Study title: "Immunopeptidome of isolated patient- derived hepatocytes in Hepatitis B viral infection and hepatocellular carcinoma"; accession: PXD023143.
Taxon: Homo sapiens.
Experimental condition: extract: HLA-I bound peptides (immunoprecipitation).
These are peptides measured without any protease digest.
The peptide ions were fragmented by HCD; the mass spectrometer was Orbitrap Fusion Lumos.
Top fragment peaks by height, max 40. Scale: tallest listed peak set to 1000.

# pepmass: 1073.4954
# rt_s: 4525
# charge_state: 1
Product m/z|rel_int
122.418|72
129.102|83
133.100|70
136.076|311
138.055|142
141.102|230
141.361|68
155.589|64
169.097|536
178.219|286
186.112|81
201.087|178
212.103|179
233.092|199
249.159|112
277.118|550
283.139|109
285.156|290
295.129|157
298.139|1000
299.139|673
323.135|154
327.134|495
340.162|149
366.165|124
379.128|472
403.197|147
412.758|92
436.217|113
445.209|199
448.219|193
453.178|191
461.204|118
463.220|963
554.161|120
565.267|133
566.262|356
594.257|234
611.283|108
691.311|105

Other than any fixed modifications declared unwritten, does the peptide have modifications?
No modification to report.

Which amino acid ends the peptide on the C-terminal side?
Phenylalanine, F.

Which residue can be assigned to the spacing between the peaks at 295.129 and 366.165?
The difference is 71.036, which corresponds to alanine (A), residue mass 71.037.

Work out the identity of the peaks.
295.129  y2
366.165  y3
463.220  y4
327.134  b2
611.283  b5
277.118  y2-H2O
445.209  y4-H2O
594.257  b5-NH3
691.311  b6-NH3
299.139  a2
283.139  internal NPA
285.156  internal LGN
298.139  internal PAE
340.162  internal GNPA
448.219  internal YLGN
136.076  immonium Y

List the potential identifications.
{"YYLGNPAEF": 0.99}

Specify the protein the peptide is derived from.
Reticulocalbin-1 (RCN1, Q15293), residues 147 to 155.